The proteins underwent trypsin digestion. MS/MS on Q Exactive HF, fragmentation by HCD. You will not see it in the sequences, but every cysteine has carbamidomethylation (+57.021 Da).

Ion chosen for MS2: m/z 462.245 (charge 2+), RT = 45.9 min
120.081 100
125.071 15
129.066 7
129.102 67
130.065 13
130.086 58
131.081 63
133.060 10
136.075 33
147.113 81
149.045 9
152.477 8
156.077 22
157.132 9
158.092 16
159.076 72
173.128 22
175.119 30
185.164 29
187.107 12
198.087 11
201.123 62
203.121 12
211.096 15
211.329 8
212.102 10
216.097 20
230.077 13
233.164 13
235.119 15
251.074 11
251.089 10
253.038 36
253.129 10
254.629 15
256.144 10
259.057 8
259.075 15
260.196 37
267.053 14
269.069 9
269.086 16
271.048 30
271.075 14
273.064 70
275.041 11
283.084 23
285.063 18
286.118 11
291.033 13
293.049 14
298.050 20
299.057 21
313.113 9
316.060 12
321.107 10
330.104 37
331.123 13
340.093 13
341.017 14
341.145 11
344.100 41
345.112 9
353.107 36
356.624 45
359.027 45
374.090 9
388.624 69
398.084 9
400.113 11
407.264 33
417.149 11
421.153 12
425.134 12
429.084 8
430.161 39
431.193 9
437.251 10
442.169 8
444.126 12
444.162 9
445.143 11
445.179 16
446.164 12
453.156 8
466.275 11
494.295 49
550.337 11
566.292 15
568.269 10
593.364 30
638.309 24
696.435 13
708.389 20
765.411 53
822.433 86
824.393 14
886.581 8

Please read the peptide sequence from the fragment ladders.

A precursor at m/z 462.245 with charge 2+ means a neutral mass of 922.475 Da.

y ladder, starting at 19.018 for water plus a proton, read from the C-terminus:
y1 147.113: +128.095 = K
y2 260.196: +113.083 = L/I
y3 407.264: +147.068 = F
y4 494.295: +87.031 = S
y5 593.364: +99.069 = V
y6 708.389: +115.025 = D
y7 765.411: +57.022 = G
y8 822.433: +57.022 = G
MH+ exceeds the last y ion by 101.05, corresponding to T

b series from the N-terminal end, starting value H+ (1.007):
b2 159.076: +158.069 = a gap, perhaps A + S, or G + T
b3 216.097: +57.021 = G
b4 331.123: +115.026 = D

TGGDVSFIK matches; calculated mass 922.476 Da. The masses do not tell L from I, so that choice is not read from the ladders.

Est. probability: 99%
Annotated peaks: y1 147.113, y2 260.196, y3 407.264, y4 494.295, y5 593.364, y6 708.389, y7 765.411, y8 822.433, b2 159.076, b3 216.097, b4 331.123, y1-H2O 129.102, y1-NH3 130.086, b3-H2O 198.087, b4-H2O 313.113, a2 131.081, int. GGD 230.077, immonium F 120.081